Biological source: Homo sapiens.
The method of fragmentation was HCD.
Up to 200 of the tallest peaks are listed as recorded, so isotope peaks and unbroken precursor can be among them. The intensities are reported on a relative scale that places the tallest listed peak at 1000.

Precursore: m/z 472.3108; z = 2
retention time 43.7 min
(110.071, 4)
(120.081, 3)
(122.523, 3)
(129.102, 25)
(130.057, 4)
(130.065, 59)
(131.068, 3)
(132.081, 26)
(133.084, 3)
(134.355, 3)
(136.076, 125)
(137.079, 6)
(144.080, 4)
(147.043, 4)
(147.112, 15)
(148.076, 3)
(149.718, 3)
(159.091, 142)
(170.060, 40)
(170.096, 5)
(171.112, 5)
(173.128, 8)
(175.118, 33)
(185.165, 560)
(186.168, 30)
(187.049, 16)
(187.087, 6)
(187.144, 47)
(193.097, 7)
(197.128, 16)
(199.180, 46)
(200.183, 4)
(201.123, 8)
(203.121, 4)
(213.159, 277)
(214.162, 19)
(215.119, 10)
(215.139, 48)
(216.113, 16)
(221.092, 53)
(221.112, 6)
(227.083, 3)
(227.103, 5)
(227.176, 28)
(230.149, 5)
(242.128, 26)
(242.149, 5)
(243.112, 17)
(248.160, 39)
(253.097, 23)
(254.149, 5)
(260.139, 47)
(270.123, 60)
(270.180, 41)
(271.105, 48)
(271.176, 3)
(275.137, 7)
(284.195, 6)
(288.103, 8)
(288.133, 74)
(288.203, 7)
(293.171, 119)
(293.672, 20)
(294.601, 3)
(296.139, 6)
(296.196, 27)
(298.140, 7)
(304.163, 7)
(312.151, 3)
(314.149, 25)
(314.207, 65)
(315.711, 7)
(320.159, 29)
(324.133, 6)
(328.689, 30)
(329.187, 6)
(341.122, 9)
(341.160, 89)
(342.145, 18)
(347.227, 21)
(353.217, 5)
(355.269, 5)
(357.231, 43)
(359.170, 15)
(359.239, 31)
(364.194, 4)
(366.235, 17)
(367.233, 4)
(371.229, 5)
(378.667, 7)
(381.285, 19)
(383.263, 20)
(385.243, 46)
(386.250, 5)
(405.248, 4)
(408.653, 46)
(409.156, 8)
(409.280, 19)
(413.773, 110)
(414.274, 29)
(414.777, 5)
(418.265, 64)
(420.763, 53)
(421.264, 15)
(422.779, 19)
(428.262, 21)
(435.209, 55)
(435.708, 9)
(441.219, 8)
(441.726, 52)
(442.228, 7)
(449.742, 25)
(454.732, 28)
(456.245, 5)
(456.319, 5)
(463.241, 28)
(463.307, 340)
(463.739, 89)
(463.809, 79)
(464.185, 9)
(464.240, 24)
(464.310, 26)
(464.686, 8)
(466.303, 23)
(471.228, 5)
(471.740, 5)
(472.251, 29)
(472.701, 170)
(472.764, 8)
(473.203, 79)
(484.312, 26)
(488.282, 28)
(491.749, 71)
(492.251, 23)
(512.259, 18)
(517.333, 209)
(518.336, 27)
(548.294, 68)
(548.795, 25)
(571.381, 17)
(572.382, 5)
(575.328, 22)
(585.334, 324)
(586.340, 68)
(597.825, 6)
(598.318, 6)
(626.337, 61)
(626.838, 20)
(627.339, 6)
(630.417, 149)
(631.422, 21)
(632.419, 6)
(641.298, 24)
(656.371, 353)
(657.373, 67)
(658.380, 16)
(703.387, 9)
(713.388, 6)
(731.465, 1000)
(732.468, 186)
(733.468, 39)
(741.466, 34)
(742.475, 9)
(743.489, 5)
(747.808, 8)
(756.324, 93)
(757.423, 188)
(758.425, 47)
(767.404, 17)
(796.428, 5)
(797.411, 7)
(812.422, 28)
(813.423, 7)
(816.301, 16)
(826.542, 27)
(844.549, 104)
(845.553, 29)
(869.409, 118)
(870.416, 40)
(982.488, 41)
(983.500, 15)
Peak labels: y1-18 at 129.102 | y1 at 147.112 | internal VA at 171.112 | a2 at 185.165 | a2 isotope at 186.168 | internal LT-28 at 187.144 | internal LT-18 at 197.128 | y4-17^2 at 201.123 | b2 at 213.159 | b2 isotope at 214.162 | internal LT at 215.139 | y2-18 at 230.149 | y2 at 248.160 | internal VAV at 270.180 | internal IVA at 284.195 | b3-18 at 296.196 | b3 at 314.207 | y6^2 at 315.711 | y3 at 347.227 | y7-18^2 at 357.231 | y7^2 at 366.235 | internal VAVT at 371.229 | internal IVAV at 383.263 | internal TIVA at 385.243 | internal TIVA isotope at 386.250 | b4-18 at 409.280 | y8-18^2 at 413.773 | y8-18^2 isotope at 414.274 | y8-18^2 2nd isotope at 414.777 | y4 at 418.265 | y8^2 at 422.779 | p-18^2 at 463.307 | p-18^2 isotope at 463.809 | p-18^2 2nd isotope at 464.310 | y5 at 517.333 | y5 isotope at 518.336 | y6 at 630.417 | y6 isotope at 631.422 | y7 at 731.465 | y7 isotope at 732.468 | y7 2nd isotope at 733.468 | y8-18 at 826.542 | y8 at 844.549 | y8 isotope at 845.553
Rank 1: VLTIVAVTK
Posterior probability: 0.99
Alternative assignments: none
Mods: none; Monoisotopic mass: 942.6114 Da; Precursor mass error: -4.6 ppm; Bond coverage: 8 of 8; Protein match: Tyrosine-protein kinase CSK (CSK, P41240); Taxon: Homo sapiens; Measured neutral mass: 942.607 Da; Stretches of unproven order: none